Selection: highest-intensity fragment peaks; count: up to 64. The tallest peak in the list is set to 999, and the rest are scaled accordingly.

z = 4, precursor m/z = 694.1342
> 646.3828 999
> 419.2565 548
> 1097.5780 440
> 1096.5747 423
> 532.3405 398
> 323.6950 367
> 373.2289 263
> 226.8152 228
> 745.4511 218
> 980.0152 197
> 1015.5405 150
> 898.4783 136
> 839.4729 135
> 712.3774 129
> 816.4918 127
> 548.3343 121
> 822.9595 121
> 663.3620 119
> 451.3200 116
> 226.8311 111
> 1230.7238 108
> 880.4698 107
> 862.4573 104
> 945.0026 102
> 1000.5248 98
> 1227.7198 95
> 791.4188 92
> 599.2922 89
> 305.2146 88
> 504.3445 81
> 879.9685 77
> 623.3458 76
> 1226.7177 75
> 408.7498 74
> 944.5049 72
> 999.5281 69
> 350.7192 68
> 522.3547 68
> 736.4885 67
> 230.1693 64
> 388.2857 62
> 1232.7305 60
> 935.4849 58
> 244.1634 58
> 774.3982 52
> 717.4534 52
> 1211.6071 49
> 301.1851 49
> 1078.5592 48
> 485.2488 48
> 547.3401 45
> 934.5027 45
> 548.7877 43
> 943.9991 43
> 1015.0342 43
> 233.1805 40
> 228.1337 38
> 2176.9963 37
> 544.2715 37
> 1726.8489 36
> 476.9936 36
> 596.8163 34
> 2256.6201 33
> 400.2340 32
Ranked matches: {"[TMTpro]-NINVAAQDK[TMTpro]DPTSVLNFYR": "very high"}
Calculated mass: 2772.5056 Da
Error: +0.8 ppm
Observed mass: 2772.508 Da
Stretches of unproven order: D8-K9, S13-V14, F17-R19
Fragment ions:
228.1337: int. IN
305.2146: cleaved tag
419.2565: b1
485.2488: y3
504.3445: a2
532.3405: b2
548.3343: int. DK[TMTpro]
548.7877: y9++
599.2922: y4
646.3828: b3
663.3620: int. DK[TMTpro]D
712.3774: y5
717.4534: a4
745.4511: b4
791.4188: int. QDK[TMTpro]D
816.4918: b5
839.4729: b10++
879.9685: y12++
880.4698: y7-H2O
898.4783: y7
935.4849: y13-NH3++
943.9991: y13++
944.5049: y13++ isotope
945.0026: y13++ 2nd isotope
999.5281: y8
1015.0342: y15++
1078.5592: y9-H2O
1096.5747: y9
1097.5780: y9 isotope
1211.6071: y10

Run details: The sample comes from Bdellovibrio bacteriovorus HD100. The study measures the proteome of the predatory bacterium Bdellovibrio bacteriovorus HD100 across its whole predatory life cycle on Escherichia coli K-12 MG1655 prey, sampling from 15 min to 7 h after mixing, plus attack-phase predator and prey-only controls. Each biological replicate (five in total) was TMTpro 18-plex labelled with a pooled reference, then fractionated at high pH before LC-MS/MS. The proteins had been digested by trypsin. The data come from Orbitrap Fusion Lumos.